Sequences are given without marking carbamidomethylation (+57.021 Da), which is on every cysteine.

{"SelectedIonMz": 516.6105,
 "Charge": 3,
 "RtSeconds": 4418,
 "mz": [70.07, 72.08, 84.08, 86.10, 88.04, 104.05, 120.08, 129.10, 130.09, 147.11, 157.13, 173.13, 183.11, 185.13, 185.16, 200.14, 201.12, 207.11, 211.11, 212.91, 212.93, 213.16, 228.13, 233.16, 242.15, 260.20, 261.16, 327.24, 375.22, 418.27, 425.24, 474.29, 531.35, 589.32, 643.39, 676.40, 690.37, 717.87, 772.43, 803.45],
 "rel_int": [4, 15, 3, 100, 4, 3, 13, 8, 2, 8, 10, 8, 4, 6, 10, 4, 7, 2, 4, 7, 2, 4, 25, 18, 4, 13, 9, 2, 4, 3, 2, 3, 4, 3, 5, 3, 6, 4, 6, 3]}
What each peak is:
84.08	immonium K-17
86.10	immonium L/I
88.04	immonium D
129.10	y1-18
130.09	y1-17
147.11	y1
157.13	internal AI-28
173.13	a2
183.11	b2-18
185.13	internal AI
201.12	b2
260.20	y2
418.27	y4
531.35	y5
717.87	y13^2+
Assignment: LSEDDKDTILSAIK - very likely
Mass error: +0.4 ppm
Cleavages seen: 6 of 13
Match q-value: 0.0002
Protein: Heat shock 70 kDa protein C (CNAG_06443, J9VW24)
Order not shown by the fragments: E3-I9, S11-A12

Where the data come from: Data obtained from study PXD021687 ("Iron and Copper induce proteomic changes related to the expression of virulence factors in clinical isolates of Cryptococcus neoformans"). The sample was obtained from Cryptococcus neoformans VNI. enzyme=trypsin. The peptides were measured on Q Exactive HF.